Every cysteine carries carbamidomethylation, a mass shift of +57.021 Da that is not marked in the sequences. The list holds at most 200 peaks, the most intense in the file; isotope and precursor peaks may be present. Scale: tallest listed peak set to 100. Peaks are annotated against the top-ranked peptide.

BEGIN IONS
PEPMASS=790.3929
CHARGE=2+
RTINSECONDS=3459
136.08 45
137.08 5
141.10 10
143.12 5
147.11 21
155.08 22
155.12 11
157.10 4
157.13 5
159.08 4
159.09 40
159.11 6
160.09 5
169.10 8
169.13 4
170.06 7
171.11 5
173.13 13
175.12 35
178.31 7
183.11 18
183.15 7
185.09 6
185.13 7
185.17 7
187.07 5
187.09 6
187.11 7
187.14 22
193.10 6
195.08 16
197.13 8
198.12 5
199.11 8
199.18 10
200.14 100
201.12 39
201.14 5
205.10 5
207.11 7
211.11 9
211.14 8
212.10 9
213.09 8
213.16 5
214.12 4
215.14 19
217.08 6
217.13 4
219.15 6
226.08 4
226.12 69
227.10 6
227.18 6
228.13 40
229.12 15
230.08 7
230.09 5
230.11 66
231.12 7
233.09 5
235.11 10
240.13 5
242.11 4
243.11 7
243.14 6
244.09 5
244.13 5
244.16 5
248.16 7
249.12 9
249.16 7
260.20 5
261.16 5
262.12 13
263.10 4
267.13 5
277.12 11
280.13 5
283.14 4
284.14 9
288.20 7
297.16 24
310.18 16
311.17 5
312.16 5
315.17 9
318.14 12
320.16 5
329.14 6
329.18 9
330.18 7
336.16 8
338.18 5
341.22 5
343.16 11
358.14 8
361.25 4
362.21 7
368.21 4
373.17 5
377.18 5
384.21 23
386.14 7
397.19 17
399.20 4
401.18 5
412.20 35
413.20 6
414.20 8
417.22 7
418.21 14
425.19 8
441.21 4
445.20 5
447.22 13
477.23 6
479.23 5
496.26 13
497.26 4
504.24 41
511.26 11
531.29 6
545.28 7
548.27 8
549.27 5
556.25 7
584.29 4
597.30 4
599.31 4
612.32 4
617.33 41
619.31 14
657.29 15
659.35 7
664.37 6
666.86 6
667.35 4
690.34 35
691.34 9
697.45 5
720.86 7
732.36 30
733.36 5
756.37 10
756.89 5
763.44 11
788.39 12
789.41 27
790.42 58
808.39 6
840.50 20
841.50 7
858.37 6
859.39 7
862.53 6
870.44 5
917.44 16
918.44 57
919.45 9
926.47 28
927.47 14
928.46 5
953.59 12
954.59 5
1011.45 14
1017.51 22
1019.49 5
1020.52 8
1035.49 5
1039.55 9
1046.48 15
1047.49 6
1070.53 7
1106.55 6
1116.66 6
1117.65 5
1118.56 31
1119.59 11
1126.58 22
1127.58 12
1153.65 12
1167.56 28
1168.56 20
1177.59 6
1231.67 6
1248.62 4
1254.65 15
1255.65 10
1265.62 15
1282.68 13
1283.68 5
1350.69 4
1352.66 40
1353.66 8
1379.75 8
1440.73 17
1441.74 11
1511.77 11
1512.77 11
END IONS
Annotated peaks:
147.11,y1 +K
447.22,y4 +GQD
504.24,y5 +G
617.33,y6 +I
732.36,y7 +D
918.44,y8 +W
1017.51,y9 +V
1118.56,y10 +T
1265.62,y11 +F
1352.66,y12 +S
228.13,b2 +NI
315.17,b3 +S
244.13,y2-18
373.17,y3-17
599.31,y6-18
211.11,b2-17
297.16,b3-18
545.28,b5-18
200.14,a2
243.11,GGQ internal
318.14,SFT-18 internal
336.16,SFT internal
343.16,DIGG internal
358.14,GGQD internal
401.18,VWD internal
159.09,Imm-W
160.09,Imm-W+i
201.14,a2+i
733.36,y7+i
919.45,y8+i
1353.66,y12+i
Proposed peptide: NISFTVWDIGGQDK, firm
Calculated mass: 1578.7678 Da; Error: +2.2 ppm; Share of listed intensity explained: 27%; Bonds covered: 10 of 13; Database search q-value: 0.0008; Observed mass: 1578.771 Da; Order not shown by the fragments: N1-I2, G11-D13

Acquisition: The sample: organism: Meandrina meandrites; material: coral nubbin (tissue with skeleton). Proteolysis was carried out with trypsin. Recorded on Orbitrap Fusion Lumos.